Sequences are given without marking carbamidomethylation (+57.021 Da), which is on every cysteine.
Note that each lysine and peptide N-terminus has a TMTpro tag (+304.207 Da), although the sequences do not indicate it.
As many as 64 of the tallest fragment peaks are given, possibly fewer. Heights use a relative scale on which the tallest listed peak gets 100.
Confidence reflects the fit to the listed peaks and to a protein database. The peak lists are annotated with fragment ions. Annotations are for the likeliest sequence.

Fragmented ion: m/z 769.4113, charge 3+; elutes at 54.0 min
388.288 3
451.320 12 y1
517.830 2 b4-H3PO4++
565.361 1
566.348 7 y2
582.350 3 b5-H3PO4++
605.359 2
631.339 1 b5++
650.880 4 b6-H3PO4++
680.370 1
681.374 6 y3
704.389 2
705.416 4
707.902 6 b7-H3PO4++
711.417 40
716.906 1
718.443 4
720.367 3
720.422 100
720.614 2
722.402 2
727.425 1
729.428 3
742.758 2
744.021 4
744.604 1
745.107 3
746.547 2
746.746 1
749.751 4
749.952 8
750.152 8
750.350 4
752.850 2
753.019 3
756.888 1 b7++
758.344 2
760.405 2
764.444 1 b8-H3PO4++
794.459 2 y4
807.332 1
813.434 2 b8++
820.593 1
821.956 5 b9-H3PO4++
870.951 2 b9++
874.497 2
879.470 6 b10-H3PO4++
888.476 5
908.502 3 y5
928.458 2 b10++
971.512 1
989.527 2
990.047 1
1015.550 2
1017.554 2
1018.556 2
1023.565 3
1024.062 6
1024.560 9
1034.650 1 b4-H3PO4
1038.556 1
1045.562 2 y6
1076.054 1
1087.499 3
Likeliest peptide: KS[Phospho]VEEHNIDDK (confidence 99%)
Modifications: phosphorylation on S2
Elemental formula: C78[13C]21H164N19[15N]6O34P
Theoretical neutral mass: 2305.2137 Da
Cleavages seen: 6 of 10
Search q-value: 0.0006
Observed mass: 2305.212 Da

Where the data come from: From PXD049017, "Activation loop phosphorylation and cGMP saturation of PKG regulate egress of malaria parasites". Source species: Plasmodium falciparum 3D7. The sample: strain: 3D7; material: schizonts; treatment: compound 2 for 2 h then washout for 15 min; extract: phosphopeptides (SMOAC TiO2 and Fe-NTA), high pH reversed-phase fraction; tmt mix: PKG-GFP control, pkg T695A and pkg T695E lines (rapamycin treated), 3 biological x 2 technical replicates; fraction: 4. Proteins were subjected to digestion with trypsin. Setup: Orbitrap Eclipse, CID.